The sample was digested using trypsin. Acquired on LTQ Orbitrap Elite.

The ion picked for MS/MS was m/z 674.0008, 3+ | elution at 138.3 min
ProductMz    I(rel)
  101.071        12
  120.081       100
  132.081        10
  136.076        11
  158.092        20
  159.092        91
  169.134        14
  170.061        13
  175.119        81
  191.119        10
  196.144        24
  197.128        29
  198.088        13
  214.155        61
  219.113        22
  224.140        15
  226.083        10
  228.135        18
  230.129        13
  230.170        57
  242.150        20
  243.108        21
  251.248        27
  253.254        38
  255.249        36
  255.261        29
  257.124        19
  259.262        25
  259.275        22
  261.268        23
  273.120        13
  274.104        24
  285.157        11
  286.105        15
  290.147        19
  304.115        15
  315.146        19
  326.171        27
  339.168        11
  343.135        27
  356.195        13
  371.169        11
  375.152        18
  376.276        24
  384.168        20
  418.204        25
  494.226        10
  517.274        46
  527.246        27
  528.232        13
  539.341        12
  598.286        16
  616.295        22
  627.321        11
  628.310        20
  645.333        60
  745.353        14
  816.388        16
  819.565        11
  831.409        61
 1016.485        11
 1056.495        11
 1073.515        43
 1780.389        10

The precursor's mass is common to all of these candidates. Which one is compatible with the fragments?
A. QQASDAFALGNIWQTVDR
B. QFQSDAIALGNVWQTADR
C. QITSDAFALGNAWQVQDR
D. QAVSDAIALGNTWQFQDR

Answer: C

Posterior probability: 0.99
Assignments: a1 (101.071), F immonium (120.081), y1-NH3 (158.092), W immonium (159.092), y1 (175.119), int(AF-CO) (191.119), a2 (214.155), int(AF) (219.113), b2-H2O (224.140), int(QV) (228.135), b2 (242.150), int(GNA) (243.108), y2-NH3 (273.120), int(SDA) (274.104), int(LGN) (285.157), int(TSD-H2O) (286.105), y2 (290.147), int(TSD) (304.115), int(WQ) (315.146), b3-NH3 (326.171), int(QVQ) (356.195), int(TSDA) (375.152), y3 (418.204), y4 (517.274), b5-H2O (527.246), b5-NH3 (528.232), b6-H2O (598.286), b6 (616.295), y5-H2O (627.321), y5-NH3 (628.310), y5 (645.333), b7-H2O (745.353), b8-H2O (816.388), y6 (831.409), y8 (1016.485), y9-NH3 (1056.495), y9 (1073.515)